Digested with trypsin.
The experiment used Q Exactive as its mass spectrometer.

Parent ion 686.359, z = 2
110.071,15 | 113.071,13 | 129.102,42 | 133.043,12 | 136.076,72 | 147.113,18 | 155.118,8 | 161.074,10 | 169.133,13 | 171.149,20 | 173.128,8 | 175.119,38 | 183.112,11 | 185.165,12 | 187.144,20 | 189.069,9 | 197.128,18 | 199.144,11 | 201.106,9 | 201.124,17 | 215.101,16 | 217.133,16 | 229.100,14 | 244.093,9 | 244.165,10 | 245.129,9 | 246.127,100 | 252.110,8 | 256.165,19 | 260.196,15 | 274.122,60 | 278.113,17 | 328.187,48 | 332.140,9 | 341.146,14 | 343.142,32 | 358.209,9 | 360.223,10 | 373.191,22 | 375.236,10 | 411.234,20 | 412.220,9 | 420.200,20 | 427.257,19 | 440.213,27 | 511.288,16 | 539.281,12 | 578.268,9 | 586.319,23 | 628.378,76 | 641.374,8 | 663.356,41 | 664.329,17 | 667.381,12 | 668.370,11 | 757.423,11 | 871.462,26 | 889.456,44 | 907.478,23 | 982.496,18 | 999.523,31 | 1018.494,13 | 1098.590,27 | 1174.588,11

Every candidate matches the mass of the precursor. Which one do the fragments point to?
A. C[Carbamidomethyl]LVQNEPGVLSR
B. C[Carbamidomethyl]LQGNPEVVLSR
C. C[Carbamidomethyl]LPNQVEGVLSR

Answer: A
Count of matched b and y ions: 9 for A, 4 for B and 4 for C.

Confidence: high
Peak assignments:
- a1, 133.04
- y1, 175.12
- a2, 246.13
- b2, 274.12
- int. NEP, 341.15
- y3-NH3, 358.21
- b3, 373.19
- y3, 375.24
- y6, 628.38
- y7, 757.42
- y8, 871.46
- y9-NH3, 982.50
- y9, 999.52
- y10, 1098.59